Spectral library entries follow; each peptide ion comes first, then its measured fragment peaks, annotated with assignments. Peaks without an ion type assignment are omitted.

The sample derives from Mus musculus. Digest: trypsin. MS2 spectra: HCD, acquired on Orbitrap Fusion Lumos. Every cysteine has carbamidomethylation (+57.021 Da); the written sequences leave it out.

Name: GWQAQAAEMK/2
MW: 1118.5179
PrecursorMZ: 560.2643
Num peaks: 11
129.1018 29 y1-H2O
147.1132 31 y1
216.1130 46 a2
244.1081 68 b2
278.1538 28 y2
429.7114 32 y8-H2O++
549.2731 38 y5
677.3280 24 y6
748.3661 100 y7
859.3911 67 y8-NH3
876.4235 75 y8
P(correct): 99%